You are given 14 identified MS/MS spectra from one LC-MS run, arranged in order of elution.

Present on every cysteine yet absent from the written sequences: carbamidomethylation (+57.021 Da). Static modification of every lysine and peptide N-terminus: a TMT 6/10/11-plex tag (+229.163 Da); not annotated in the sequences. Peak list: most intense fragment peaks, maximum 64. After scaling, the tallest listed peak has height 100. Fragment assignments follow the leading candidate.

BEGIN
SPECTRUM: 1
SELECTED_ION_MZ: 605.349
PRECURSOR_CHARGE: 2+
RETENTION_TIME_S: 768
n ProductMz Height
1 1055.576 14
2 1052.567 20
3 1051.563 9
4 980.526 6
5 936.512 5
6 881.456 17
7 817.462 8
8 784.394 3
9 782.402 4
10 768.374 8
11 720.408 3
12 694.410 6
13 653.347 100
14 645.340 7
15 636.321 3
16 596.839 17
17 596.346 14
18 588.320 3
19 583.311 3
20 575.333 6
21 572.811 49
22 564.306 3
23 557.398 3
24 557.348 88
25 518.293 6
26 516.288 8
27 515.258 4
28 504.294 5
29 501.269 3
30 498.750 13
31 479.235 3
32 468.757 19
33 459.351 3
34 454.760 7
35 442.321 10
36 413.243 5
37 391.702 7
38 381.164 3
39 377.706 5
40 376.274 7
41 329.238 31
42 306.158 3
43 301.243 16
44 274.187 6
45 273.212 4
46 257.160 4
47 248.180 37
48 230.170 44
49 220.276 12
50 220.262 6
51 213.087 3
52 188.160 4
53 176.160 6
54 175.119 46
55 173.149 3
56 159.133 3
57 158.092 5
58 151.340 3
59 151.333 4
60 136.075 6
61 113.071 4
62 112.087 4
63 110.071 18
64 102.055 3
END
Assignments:
110.071: immonium H
112.087: immonium R-17
158.092: y1-17
175.119: y1
230.170: intact tag
257.160: y2-17
274.187: y2
301.243: a1
329.238: b1
442.321: b2
468.757: b7^2
516.288: y5
518.293: b8^2
557.348: b3
596.346: precursor-18^2
596.839: precursor-17^2
636.321: y6-17
653.347: y6
694.410: b4
768.374: y7
881.456: y8
936.512: b7
What it could be:
- VLDHGGQVR - 99%

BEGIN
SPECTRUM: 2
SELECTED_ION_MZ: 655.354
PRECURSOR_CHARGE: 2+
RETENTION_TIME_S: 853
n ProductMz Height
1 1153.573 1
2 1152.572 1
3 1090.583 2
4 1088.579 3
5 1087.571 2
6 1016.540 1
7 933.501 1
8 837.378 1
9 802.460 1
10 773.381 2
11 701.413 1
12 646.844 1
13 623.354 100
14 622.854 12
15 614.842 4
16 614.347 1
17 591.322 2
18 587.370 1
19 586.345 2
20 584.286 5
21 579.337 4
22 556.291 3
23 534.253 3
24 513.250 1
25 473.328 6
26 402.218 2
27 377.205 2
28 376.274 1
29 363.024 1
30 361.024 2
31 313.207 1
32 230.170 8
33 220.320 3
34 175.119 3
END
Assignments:
230.170: intact tag
376.274: y1
377.205: b1
473.328: y2
587.370: y3
623.354: precursor-64^2
646.844: precursor-17^2
701.413: y4
773.381: b5-64
802.460: y5
837.378: b5
933.501: y6
What it could be:
- M[Oxidation]MTNNPK - 90%

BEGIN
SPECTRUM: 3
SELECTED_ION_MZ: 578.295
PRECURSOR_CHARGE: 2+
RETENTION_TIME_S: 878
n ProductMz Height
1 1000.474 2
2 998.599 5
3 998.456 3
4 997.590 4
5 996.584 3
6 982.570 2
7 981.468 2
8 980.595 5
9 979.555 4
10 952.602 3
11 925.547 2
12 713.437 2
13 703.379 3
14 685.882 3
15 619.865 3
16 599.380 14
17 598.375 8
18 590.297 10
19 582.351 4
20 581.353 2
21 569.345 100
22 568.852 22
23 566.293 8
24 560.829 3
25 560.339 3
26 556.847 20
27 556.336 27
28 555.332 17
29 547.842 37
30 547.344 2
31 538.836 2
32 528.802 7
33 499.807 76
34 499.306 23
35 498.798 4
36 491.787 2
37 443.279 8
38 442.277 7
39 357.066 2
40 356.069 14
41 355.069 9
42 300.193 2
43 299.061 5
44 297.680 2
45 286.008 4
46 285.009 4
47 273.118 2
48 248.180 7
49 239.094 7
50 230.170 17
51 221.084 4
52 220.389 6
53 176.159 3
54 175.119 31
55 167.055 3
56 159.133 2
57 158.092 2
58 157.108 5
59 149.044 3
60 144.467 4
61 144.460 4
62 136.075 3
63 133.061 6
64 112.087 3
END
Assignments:
112.087: immonium R-17
136.075: immonium Y
157.108: y1-18
158.092: y1-17
175.119: y1
230.170: intact tag
273.118: y2-17
566.293: y4
590.297: b4
703.379: b5
981.468: b7
What it could be:
- SSADIYDR - 90%

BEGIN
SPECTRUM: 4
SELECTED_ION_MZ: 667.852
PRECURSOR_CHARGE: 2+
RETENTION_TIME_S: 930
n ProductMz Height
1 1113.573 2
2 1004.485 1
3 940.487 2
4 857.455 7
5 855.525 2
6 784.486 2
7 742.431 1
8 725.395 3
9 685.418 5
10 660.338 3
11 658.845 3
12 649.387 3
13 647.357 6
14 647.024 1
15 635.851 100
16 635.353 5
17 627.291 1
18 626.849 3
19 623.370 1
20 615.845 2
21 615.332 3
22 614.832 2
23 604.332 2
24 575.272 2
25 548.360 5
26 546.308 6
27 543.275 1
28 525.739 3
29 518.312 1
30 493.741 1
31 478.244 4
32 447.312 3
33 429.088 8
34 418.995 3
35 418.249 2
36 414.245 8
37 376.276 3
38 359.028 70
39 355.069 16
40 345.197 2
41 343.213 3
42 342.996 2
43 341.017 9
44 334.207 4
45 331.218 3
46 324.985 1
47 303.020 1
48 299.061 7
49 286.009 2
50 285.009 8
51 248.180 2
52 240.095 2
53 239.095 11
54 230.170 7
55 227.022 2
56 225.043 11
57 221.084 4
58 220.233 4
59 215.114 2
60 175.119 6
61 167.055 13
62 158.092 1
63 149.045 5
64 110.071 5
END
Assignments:
158.092: y1-17
175.119: y1
215.114: y2-17
230.170: intact tag
331.218: b1
414.245: y4-64
418.249: b2
478.244: y4
493.741: y9-18^2
518.312: a3
546.308: b3
635.851: precursor-64^2
658.845: precursor-18^2
725.395: y7-64
742.431: b5
857.455: b6
940.487: y9-64
1004.485: b7
What it could be:
- TSQPVDM[Oxidation]VGR - 90%
Likely also present: DGSM[Oxidation]TGQQVAVHTAK/3 at m/z 668.69, with y1 376.276, y2 447.312, y3 548.360, y4 685.418, y5 784.486, y6 855.525

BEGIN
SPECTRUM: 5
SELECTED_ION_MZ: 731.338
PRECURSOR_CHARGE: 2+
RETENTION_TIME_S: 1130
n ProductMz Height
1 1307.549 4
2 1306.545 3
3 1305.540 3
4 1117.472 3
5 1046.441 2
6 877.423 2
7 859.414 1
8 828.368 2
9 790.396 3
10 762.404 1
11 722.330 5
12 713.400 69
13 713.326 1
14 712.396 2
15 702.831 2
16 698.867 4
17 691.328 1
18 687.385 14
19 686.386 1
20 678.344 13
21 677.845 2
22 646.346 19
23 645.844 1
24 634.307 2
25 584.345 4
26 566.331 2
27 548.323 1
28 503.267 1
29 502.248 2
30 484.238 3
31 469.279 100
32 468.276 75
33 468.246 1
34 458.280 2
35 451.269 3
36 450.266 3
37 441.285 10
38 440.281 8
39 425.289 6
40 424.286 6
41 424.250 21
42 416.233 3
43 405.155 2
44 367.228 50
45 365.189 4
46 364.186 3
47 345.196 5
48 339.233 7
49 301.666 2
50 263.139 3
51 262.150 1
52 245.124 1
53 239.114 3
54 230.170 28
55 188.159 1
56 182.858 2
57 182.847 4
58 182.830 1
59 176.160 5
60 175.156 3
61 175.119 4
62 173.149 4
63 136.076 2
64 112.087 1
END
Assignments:
112.087: immonium R-17
136.076: immonium Y
175.119: y1
230.170: intact tag
245.124: y2-17
262.150: y2
345.196: b1
405.155: y3-17
416.233: b2
503.267: b3
634.307: b4
691.328: b5
722.330: precursor-18^2
762.404: a6
790.396: b6
828.368: y7
859.414: b7-18
877.423: b7
1046.441: y9
1117.472: y10
What it could be:
- DASMGVSYCSR - 90%

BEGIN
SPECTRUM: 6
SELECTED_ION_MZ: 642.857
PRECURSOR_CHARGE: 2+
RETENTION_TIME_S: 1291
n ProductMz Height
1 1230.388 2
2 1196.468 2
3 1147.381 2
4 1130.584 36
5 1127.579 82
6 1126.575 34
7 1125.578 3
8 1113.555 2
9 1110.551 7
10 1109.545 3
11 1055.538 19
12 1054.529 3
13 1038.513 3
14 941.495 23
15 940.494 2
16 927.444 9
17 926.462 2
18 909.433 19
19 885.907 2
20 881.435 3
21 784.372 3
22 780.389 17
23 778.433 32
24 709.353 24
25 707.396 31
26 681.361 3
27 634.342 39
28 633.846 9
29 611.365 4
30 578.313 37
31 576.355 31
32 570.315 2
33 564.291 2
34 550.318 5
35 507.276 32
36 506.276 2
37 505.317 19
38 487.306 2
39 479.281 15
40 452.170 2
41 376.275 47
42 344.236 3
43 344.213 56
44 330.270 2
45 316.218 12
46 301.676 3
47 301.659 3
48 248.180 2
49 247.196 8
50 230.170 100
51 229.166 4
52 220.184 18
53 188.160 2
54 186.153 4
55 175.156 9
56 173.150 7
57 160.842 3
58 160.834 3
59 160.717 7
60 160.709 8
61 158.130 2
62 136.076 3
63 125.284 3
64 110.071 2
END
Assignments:
136.076: immonium Y
230.170: intact tag
316.218: a1
344.213: b1
376.275: y1
479.281: a2
487.306: y2-18
505.317: y2
507.276: b2
550.318: a3
576.355: y3
578.313: b3
633.846: precursor-18^2
634.342: precursor-17^2
681.361: a4
707.396: y4
709.353: b4
778.433: y5
780.389: b5
881.435: a6
909.433: b6
941.495: y6
What it could be:
- NYAMAEK - 99%

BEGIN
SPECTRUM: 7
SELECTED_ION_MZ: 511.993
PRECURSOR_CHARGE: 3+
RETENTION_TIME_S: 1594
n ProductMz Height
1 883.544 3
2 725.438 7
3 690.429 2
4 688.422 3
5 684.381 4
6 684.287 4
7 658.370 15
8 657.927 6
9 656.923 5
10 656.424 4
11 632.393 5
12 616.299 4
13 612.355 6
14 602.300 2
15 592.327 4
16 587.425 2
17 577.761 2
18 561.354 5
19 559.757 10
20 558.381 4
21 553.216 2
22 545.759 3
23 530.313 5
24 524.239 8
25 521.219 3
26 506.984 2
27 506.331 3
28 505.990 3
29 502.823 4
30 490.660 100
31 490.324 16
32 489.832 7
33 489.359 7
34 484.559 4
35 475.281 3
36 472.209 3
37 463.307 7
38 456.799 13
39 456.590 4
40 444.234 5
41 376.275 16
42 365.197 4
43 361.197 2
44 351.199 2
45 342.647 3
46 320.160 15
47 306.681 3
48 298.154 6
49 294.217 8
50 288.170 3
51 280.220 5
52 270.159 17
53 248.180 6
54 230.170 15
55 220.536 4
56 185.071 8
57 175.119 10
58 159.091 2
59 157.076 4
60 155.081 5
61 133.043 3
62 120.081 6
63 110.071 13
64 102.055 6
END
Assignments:
230.170: intact tag
294.217: b1^2
376.275: y1
456.799: b4^2
490.660: precursor-64^3
505.990: precursor-18^3
506.331: b5^2
558.381: y3-64
587.425: b1
883.544: y6-64
What it could be:
- KPLDVM[Oxidation]K - 90%

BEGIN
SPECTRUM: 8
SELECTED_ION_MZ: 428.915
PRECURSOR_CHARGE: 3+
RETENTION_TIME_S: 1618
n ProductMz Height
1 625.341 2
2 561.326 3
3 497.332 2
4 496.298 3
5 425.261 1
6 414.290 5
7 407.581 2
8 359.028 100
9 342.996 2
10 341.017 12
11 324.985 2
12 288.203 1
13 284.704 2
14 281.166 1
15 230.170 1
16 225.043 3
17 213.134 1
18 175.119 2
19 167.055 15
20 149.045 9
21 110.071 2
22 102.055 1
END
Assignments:
102.055: immonium E
110.071: immonium H
175.119: y1
213.134: y3^2
230.170: intact tag
288.203: y2
407.581: precursor-64^3
414.290: b2
425.261: y3
496.298: y4
561.326: b3
625.341: y5
What it could be:
- LAM[Oxidation]VEAHLR - 90%

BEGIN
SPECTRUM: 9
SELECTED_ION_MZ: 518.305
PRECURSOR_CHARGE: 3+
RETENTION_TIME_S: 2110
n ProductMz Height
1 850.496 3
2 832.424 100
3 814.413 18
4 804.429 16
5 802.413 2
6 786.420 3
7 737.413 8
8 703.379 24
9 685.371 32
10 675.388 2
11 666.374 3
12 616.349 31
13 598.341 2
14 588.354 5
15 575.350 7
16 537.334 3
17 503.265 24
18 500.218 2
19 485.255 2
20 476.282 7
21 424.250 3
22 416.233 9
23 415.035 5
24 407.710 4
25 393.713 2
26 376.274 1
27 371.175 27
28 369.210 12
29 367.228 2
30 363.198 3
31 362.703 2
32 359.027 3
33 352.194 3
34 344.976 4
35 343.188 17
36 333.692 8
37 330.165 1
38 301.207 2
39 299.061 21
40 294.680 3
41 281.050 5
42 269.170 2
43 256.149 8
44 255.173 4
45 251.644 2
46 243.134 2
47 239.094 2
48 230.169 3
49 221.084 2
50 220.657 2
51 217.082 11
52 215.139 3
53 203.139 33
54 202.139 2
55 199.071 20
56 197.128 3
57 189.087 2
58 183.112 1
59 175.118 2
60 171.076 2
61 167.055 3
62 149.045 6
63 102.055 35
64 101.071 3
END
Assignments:
101.071: immonium Q
102.055: immonium E
175.118: y1
230.169: intact tag
269.170: b3^2
333.692: b4^2
363.198: y3
367.228: b1
369.210: b5^2
424.250: b2
476.282: y4
537.334: b3
575.350: y5
666.374: b4
737.413: b5
850.496: b6
What it could be:
- HGLEALQVITSR - 90%

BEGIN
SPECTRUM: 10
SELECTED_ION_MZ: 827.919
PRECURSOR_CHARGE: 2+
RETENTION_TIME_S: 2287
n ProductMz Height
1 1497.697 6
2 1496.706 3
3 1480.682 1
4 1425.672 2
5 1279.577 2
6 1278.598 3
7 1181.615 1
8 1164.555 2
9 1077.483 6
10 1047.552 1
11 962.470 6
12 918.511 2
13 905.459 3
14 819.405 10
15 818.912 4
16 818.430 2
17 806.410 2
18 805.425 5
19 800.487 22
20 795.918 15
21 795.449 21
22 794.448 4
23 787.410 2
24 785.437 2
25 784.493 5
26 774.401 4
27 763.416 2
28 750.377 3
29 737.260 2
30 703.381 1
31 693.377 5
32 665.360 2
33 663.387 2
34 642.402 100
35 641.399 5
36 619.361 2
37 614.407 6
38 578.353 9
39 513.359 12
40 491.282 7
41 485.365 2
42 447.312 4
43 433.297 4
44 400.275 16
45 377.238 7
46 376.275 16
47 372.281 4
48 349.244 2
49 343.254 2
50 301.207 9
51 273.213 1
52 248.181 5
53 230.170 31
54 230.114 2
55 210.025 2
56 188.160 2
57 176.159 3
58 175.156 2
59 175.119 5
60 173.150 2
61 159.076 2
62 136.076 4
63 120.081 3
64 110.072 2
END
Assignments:
120.081: immonium F
230.170: intact tag
349.244: a1
376.275: y1
377.238: b1
447.312: y2
491.282: b2
578.353: y3
665.360: a3
693.377: y4
750.377: b4
818.912: precursor-18^2
819.405: precursor-17^2
905.459: y6
1077.483: b7
1164.555: y8
1278.598: y9
What it could be:
- FNW[Oxidation]GPDDMAK - 99%

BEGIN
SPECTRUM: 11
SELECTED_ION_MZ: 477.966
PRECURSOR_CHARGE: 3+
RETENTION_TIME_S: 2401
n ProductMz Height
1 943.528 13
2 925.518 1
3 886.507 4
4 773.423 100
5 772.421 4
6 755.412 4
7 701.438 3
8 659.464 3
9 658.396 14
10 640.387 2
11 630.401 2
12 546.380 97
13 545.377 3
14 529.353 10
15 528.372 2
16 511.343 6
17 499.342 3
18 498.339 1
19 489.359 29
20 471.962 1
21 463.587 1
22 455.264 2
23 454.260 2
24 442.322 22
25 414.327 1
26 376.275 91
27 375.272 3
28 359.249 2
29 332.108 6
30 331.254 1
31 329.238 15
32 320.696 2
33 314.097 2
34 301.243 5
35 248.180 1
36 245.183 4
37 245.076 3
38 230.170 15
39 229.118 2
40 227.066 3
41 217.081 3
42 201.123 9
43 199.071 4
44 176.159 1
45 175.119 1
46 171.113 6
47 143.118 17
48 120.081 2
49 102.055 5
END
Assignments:
102.055: immonium E
143.118: int. IG-28
171.113: int. IG
199.071: int. SE-18
201.123: int. IS
217.081: int. SE
227.066: int. ED-18
229.118: int. DI
230.170: intact tag
245.076: int. ED
245.183: y2^2
301.243: a1
314.097: int. SED-18
329.238: b1
332.108: int. SED
359.249: y1-17
376.275: y1
414.327: a2
442.322: b2
471.962: precursor-18^3
489.359: y2
511.343: b3-18
528.372: y3-18
529.353: b3
546.380: y3
630.401: a4
640.387: b4-18
658.396: b4
659.464: y4
755.412: b5-18
773.423: b5
886.507: b6
925.518: b7-18
943.528: b7
What it could be:
- VISEDIGLK - 99%

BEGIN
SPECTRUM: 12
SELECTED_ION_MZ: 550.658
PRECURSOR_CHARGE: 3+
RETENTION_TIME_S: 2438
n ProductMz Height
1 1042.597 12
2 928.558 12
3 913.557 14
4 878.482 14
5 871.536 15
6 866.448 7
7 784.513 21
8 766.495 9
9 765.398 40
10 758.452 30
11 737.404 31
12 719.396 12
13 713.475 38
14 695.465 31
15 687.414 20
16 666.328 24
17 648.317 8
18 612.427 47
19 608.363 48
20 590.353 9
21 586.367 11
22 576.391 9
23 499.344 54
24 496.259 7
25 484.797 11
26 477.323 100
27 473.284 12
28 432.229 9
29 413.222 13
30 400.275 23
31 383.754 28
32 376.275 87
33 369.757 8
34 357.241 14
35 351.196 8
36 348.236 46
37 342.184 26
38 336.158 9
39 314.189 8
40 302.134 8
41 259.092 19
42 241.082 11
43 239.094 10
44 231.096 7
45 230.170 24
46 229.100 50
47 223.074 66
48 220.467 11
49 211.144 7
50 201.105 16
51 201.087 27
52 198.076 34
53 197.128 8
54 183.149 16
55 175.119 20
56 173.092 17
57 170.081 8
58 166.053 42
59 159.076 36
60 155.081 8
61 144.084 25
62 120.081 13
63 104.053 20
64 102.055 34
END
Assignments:
102.055: immonium E
104.053: immonium M
230.170: intact tag
302.134: int. TAE
376.275: y1
400.275: b2
477.323: y2
499.344: b3
590.353: y3-18
608.363: y3
612.427: b4
695.465: b5-18
713.475: b5
719.396: y4-18
737.404: y4
766.495: b6-18
784.513: b6
866.448: y5
913.557: b7
1042.597: b8
What it could be:
- AVVLTAEEMTK - 99%

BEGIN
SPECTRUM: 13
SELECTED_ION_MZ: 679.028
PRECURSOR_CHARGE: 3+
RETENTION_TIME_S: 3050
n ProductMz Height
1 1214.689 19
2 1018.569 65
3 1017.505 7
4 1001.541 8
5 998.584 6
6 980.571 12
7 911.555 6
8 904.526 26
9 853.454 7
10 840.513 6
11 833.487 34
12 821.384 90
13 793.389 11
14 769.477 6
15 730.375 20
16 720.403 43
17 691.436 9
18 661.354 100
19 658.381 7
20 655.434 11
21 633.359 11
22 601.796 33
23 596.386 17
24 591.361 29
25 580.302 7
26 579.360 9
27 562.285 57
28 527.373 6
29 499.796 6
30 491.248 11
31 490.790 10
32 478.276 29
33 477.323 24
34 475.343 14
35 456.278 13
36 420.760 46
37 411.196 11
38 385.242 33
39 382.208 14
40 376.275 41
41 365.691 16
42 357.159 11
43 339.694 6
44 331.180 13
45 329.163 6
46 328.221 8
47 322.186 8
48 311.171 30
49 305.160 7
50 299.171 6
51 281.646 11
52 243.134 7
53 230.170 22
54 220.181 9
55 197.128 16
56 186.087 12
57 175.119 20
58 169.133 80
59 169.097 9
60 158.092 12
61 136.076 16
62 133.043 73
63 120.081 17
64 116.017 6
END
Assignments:
120.081: immonium F
133.043: immonium C(cam)
158.092: y1-17
169.133: int. PV-28
175.119: y1
186.087: int. NA
197.128: int. PV
230.170: intact tag
243.134: int. IE
299.171: int. NAI
305.160: y2-17
311.171: int. PVN
322.186: y2
357.159: int. VCP
382.208: int. PVNA
478.276: y4
491.248: b2
562.285: b3
591.361: y5
633.359: a4
661.354: b4
720.403: y6
793.389: a5
821.384: b5
833.487: y7
904.526: y8
1001.541: y9-17
1017.505: b7
1018.569: y9
1214.689: y11
What it could be:
- CTAVCPVNAIELGVFR - 99%

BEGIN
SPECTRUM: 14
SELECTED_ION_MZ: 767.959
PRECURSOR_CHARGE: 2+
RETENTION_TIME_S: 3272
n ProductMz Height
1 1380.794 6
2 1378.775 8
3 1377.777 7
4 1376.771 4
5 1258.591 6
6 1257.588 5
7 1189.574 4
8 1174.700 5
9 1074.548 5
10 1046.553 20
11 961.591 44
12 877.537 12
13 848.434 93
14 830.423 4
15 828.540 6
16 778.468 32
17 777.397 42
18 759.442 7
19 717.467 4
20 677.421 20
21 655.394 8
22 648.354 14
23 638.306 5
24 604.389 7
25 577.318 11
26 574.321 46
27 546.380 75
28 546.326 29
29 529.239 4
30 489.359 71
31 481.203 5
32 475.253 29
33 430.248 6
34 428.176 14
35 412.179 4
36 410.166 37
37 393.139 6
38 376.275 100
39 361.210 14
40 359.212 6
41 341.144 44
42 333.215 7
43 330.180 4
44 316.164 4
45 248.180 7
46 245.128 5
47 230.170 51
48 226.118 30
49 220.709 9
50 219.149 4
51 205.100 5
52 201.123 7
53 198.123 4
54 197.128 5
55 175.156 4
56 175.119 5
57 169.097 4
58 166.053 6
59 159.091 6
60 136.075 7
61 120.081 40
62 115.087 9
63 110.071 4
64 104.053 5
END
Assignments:
104.053: immonium M
120.081: immonium F
230.170: intact tag
333.215: a1
361.210: b1
376.275: y1
475.253: b2
489.359: y2
546.326: a3
574.321: b3
604.389: y3
717.467: y4
759.442: precursor-17^2
961.591: y6
1046.553: b7
1174.700: y8
What it could be:
- MNVPFLDIK - 99%
Likely also present: EAFAEAPQDSFVTMGIK/3 at m/z 767.07, with b2 430.248, y3 546.380, b3 577.318, b4 648.354, y4 677.421, b5 777.397, y5 778.468, b6 848.434, y6 877.537

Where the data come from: Sample: Oceanidesulfovibrio marinus. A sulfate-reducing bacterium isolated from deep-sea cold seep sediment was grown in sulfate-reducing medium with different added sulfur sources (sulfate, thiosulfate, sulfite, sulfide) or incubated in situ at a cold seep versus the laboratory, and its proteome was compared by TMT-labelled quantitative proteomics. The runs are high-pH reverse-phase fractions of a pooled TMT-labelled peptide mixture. The digesting enzyme was trypsin. Data were collected with HCD fragmentation on Q Exactive Plus.